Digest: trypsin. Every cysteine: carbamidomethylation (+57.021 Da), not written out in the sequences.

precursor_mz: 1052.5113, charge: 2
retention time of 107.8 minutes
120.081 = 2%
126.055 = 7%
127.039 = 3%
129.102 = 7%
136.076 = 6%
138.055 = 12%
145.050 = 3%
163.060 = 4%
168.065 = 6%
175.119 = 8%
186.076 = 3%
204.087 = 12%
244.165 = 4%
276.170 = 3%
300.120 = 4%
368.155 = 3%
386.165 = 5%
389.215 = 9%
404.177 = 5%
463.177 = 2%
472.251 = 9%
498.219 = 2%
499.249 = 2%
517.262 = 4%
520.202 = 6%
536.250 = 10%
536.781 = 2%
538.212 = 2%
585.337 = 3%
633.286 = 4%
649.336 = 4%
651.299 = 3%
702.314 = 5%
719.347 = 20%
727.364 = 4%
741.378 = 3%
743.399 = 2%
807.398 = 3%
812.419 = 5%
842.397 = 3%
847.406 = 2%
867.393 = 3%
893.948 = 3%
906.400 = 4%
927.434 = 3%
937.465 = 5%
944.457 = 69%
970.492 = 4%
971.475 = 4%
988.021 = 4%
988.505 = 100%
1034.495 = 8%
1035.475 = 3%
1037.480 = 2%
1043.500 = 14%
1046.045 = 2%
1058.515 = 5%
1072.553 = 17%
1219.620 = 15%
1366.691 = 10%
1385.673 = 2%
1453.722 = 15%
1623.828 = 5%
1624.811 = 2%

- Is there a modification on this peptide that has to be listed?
  No modifications to list.

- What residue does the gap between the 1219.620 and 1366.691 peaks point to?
  The observed gap, 147.071, agrees with the residue mass of phenylalanine (F), 147.068.

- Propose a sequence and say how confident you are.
  ETSYGLSFFKPQPGNFER (prob. 99%)

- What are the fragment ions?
  immonium F 120.081
immonium Y 136.076
y1 175.119
int(FK) 276.170
b3-H2O 300.120
b4-H2O 463.177
b5-H2O 520.202
y9^2 536.781
b5 538.212
b6-H2O 633.286
b6 651.299
y6-NH3 702.314
y6 719.347
y12^2 727.364
y14^2 812.419
y7 847.406
b8-H2O 867.393
y15^2 893.948
y8-NH3 927.434
y16^2 937.465
y8 944.457
precursor-H2O^2 1043.500
y9 1072.553
y10 1219.620
y11 1366.691
b12 1385.673
y12 1453.722
y14 1623.828

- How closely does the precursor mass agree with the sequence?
  A theoretical m/z of 1052.5104 puts the error at +0.9 ppm.